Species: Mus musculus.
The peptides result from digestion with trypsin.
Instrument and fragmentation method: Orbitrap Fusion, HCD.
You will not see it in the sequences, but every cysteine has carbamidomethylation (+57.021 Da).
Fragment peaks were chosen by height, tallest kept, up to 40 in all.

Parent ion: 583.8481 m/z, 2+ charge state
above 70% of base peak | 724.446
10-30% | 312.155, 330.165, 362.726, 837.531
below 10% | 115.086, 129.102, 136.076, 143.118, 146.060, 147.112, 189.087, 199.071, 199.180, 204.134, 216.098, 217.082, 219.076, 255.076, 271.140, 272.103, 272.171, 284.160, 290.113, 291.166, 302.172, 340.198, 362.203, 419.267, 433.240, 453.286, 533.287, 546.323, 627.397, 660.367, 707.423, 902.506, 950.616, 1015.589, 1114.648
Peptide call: DTLLPK[+114.0429]LPR 0.99
Modified residues: a diglycine remnant of ubiquitin on K6 | Bonds covered: 5 of 8 | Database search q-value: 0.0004 | Protein's organism: Mus musculus | Neutral mass: 1165.682 Da
Explained peaks: 272.171 is y2 +PR, 627.397 is y4 +K[+114.0429]L, 724.446 is y5 +P, 362.726 is y5++, 837.531 is y6 +L, 419.267 is y6++, 950.616 is y7 +L, 217.082 is b2 +DT, 330.165 is b3 +L, 707.423 is y5-NH3, 199.071 is b2-H2O, 312.155 is b3-H2O, 189.087 is a2, 302.172 is a3, 340.198 is int PK[+114.0429]